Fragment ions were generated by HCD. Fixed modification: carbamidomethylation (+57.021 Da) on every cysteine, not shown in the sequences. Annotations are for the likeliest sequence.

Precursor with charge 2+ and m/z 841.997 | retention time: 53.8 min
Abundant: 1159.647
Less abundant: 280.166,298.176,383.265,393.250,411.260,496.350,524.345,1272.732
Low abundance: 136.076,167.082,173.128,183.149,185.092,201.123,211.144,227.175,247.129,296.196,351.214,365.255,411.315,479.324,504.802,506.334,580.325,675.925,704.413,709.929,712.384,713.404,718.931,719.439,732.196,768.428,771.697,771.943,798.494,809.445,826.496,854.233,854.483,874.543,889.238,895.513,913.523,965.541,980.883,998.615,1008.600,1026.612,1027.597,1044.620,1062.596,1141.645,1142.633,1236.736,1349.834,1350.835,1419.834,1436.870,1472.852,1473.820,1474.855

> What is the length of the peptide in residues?
Residues: 16.

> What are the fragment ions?
247.129 y2 +LD, 712.384 y7, 809.445 y8 +P, 965.541 y9 +R, 1062.596 y10 +P, 1159.647 y11 +P, 580.325 y11^2, 1272.732 y12 +L, 1472.852 y14 +SL, 211.144 b2 +LP, 298.176 b3 +S, 411.260 b4 +L, 524.345 b5 +L, 874.543 b8 +PPR, 1236.736 b12, 1349.834 b13 +L, 1436.870 b14 +S, 718.931 b14^2, 1141.645 y11-H2O, 1142.633 y11-NH3, 280.166 b3-H2O, 393.250 b4-H2O, 506.334 b5-H2O, 1419.834 b14-NH3, 709.929 b14-H2O^2, 183.149 a2, 383.265 a4, 496.350 a5, 167.082 internal PS-H2O, 173.128 internal SL-CO, 185.092 internal PS, 201.123 internal SL, 227.175 internal LL, 351.214 internal PPR, 1350.835 b13 iso1

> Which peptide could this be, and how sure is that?
LPSLLPPRPPPALSLD, 99%

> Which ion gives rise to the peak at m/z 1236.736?
The ion b12 accounts for m/z 1236.736: the first 12 residues (LPSLLPPRPPPA), charge 1+.

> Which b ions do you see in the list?
b2, b3, b4, b5, b8, b12, b13 and b14.

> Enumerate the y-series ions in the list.
y2, y7, y8, y9, y10, y11, y12 and y14.